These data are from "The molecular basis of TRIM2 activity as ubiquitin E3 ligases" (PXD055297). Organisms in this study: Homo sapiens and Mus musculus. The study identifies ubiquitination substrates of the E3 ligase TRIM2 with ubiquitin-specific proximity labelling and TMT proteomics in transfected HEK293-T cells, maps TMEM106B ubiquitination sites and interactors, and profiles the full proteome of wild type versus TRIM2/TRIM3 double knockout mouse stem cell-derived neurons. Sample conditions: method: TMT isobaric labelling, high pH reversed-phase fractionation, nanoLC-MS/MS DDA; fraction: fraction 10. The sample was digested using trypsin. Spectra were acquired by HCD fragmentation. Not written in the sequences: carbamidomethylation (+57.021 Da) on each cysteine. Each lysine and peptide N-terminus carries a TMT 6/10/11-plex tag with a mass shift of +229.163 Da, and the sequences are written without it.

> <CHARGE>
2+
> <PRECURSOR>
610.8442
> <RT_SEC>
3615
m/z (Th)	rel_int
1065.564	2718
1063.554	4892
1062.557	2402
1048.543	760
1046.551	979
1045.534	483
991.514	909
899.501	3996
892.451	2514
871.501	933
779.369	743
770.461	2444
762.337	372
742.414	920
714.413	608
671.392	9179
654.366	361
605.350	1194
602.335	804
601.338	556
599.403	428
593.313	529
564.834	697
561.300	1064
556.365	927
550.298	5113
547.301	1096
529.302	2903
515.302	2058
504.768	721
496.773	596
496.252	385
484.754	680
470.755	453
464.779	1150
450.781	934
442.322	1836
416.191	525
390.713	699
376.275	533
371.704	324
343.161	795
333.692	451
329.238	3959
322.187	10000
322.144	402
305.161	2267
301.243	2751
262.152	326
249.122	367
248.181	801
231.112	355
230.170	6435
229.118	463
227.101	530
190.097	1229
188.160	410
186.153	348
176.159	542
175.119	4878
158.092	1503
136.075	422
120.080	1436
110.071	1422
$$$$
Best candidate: VLNDVEFR
P(correct): 99%
Chemical formula: C52[13C]4H90N13[15N]O16
Precursor mass error: -2.1 ppm
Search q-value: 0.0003
Measured neutral mass: 1219.674 Da
Marked peaks: 120.080 imm. F, 158.092 y1-NH3, 175.119 y1, 229.118 internal-VE, 230.170 tag ion, 301.243 a1, 305.161 y2-NH3, 322.187 y2, 329.238 b1, 343.161 internal-LND, 442.322 b2, 550.298 y4, 556.365 b3, 602.335 prec-NH3^2+, 654.366 b4-NH3, 671.392 b4, 762.337 y6-NH3, 770.461 b5, 779.369 y6, 892.451 y7, 899.501 b6